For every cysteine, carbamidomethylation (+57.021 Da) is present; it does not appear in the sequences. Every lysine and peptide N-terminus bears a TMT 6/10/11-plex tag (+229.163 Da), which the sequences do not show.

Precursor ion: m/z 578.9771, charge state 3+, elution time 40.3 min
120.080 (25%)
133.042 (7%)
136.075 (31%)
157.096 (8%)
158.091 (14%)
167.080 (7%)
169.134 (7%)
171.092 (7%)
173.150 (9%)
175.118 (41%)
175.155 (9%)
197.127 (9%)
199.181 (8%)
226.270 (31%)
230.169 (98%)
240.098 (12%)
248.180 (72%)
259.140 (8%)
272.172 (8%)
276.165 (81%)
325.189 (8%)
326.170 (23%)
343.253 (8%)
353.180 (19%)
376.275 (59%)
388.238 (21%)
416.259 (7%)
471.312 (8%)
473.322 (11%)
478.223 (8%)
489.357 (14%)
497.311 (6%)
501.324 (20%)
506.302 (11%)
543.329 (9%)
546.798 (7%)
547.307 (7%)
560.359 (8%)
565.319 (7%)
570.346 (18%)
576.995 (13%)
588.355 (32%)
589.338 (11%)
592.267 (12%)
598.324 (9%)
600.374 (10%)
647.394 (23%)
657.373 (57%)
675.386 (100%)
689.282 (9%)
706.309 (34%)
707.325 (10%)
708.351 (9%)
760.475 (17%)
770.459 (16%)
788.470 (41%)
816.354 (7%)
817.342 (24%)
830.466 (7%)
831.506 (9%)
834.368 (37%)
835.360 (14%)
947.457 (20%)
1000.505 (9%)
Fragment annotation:
m/z 175.118: y1 +R
m/z 276.165: y2 +T
m/z 478.223: y4 +SD
m/z 592.267: y5 +N
m/z 706.309: y6 +N
m/z 834.368: y7 +Q
m/z 947.457: y8 +I
m/z 388.238: b2 +GT
m/z 501.324: b3 +L
m/z 588.355: b4 +S
m/z 675.386: b5 +S
m/z 788.470: b6 +I
m/z 158.091: y1-NH3
m/z 259.140: y2-NH3
m/z 689.282: y6-NH3
m/z 816.354: y7-H2O
m/z 817.342: y7-NH3
m/z 570.346: b4-H2O
m/z 657.373: b5-H2O
m/z 770.459: b6-H2O
m/z 473.322: a3
m/z 560.359: a4
m/z 647.394: a5
m/z 760.475: a6
m/z 230.169: cleaved tag
Ranked matches:
1) GTLSSIIQNNSDTR [0.99]
Matched intensity: 58%
Bond coverage: 11 of 13
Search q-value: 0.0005
Protein match: Centrosomal protein of 192 kDa (CEP192, Q8TEP8)
Protein's organism: Homo sapiens
Measured neutral mass: 1733.909 Da

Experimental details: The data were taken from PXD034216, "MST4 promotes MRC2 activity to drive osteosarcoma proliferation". The sample is from Homo sapiens. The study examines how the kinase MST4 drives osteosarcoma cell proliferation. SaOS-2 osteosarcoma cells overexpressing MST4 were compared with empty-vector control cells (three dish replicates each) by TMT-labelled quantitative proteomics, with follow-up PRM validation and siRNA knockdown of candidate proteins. The sample: strain: SaOS-2; material: osteosarcoma cells; tmt mix: MST4 overexpression and empty vector control, three replicates each. Cleaved with trypsin. Which instrument and fragmentation? Orbitrap Fusion and HCD.